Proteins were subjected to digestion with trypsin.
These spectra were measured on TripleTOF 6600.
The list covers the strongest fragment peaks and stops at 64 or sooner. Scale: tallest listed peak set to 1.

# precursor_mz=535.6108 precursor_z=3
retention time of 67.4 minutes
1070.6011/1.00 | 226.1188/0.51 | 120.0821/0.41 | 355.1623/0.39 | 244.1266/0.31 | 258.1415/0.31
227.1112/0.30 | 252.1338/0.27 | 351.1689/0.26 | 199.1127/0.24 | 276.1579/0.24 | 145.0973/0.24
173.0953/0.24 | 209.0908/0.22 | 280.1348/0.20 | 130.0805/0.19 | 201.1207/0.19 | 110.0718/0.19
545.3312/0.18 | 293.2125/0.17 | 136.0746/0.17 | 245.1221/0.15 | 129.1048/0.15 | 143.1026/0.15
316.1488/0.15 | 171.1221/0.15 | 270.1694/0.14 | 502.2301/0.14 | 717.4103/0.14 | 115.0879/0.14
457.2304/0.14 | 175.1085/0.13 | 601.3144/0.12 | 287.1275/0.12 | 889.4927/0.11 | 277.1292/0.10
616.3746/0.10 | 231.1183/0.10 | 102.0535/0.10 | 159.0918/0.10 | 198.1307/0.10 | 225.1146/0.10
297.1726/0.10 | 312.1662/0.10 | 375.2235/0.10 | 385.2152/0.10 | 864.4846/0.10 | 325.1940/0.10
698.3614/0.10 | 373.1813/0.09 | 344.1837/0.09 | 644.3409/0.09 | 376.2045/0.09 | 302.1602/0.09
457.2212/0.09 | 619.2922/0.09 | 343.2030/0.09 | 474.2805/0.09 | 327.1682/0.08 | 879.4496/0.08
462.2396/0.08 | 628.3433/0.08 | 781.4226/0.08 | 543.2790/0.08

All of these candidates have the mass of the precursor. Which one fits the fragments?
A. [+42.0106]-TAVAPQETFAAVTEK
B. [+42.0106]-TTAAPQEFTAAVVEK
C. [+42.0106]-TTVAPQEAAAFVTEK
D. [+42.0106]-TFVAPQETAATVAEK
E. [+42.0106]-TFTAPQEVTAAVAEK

Selected: B, [+42.0106]-TTAAPQEFTAAVVEK. Matched b and y ions stand at 2 for A, 7 for B, 2 for C, 1 for D and 1 for E.

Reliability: very high
Annotation:
  120.0821 immonium F
  258.1415 y2-18
  276.1579 y2
  545.3312 y5
  316.1488 b3
  717.4103 y7
  601.3144 y11-17(2+)
  616.3746 y6
  375.2235 y3
  864.4846 y8